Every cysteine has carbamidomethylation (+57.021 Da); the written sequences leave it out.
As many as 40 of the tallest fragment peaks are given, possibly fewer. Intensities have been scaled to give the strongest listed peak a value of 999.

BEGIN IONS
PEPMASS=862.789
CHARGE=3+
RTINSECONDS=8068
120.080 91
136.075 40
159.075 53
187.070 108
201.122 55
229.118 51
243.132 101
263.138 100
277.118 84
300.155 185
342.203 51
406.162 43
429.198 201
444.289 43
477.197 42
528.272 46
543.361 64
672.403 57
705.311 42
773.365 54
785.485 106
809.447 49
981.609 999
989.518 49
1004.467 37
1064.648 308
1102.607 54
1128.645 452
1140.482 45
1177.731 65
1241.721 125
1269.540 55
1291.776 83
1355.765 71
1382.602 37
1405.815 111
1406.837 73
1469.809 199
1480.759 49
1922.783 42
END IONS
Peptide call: DALEVFEEAINNIM(ox)PVLEVK(but)AR, probability 0.90
Modified residues: oxidation on M14 and butyrylation on K20
Molecular formula: C115H188N28O37S
Intensity explained: 85%
Backbone bonds with an ion: 14 of 21
Residues whose order the peaks leave open: D1-A2, F6-A9, P15-V16, K20-R22
What each peak is:
ion	m/z
y3 +K(but)AR	444.289
y4 +V	543.361
y5 +E	672.403
y6 +L	785.485
y8 +PV	981.609
y9 +M(ox)	1128.645
y10 +I	1241.721
y11 +N	1355.765
y12 +N	1469.809
b2 +DA	187.070
b3 +L	300.155
b4 +E	429.198
b5 +V	528.272
b9	1004.467
y9-CH4SO	1064.648
y10-CH4SO	1177.731
y11-CH4SO	1291.776
y12-CH4SO	1405.815
a2	159.075
internal EV-CO	201.122
internal EV	229.118
internal LE	243.132
internal FE	277.118
internal LEV	342.203
internal FEE	406.162
internal FEEA	477.197
immonium F	120.080

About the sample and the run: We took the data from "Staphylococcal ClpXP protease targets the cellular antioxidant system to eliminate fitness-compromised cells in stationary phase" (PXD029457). Source species: Staphylococcus aureus. enzyme=trypsin. Instrument for these spectra: Orbitrap Fusion Lumos.